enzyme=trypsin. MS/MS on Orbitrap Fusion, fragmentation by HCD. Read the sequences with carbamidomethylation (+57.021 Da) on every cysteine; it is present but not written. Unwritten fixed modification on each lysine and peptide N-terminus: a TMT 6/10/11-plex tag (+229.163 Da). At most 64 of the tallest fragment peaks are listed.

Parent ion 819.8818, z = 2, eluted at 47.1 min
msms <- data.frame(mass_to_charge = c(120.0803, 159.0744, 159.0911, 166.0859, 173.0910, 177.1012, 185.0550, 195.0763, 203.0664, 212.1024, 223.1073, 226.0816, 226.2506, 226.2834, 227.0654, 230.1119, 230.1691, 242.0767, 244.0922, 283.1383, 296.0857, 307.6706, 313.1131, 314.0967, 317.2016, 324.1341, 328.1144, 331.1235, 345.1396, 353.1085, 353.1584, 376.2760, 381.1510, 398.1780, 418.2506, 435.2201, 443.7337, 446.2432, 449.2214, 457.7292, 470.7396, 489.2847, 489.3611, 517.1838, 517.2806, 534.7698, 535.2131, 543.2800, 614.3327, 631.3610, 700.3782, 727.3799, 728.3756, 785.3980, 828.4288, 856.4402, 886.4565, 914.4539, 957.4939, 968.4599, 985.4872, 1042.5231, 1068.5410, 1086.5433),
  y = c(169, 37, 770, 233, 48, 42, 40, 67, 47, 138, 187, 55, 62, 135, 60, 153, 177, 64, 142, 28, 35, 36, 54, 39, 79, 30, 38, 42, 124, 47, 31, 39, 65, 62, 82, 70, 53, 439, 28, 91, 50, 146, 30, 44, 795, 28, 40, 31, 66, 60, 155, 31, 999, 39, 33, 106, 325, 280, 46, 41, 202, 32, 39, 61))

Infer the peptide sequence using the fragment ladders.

At charge 2+, a precursor m/z of 819.8818 gives a neutral mass of 1637.749 Da.

b series, reading in from the N-terminus, initial value a proton (1.007):
b1 317.2016: +316.1943 = S with the terminal +229.16
b2 446.2432: +129.0416 = E
b3 517.2806: +71.0374 = A
b4 614.3327: +97.0521 = P
b5 728.3756: +114.0429 = N
b6 914.4539: +186.0783 = W
b7 985.4872: +71.0333 = A
b8 1086.5433: +101.0561 = T
Remainder from the last b ion to MH+ minus water: 534.20 = a gap (residues unknown)

These steps get as far as SEAPNWAT[534.20 Da], leaving the gaps open.

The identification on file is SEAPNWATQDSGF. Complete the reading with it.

534.20: QDSGF, 534.207 by calculation
Calculated mass 1637.752 Da; observed 1637.749 Da.

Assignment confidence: secure
Assignments: 728.3756 (b5); 517.2806 (b3); 159.0911 (Imm-W); 446.2432 (b2); 886.4565 (a6); 914.4539 (b6); 166.0859 (y1); 985.4872 (b7); 223.1073 (y2); 230.1691 (tag ion); 120.0803 (Imm-F); 700.3782 (a5); 230.1119 (internal TQ); 489.2847 (a3); 244.0922 (internal QD); 212.1024 (internal PN); 345.1396 (internal TQD); 418.2506 (a2); 317.2016 (b1); 614.3327 (b4); 398.1780 (internal PNW); 1086.5433 (b8); 313.1131 (internal QDS-H2O); 173.0910 (internal AT); 203.0664 (internal DS); 957.4939 (a7); 331.1235 (internal QDS); 968.4599 (b7-NH3); 185.0550 (internal DS-H2O); 535.2131 (y5-H2O); 283.1383 (internal APN)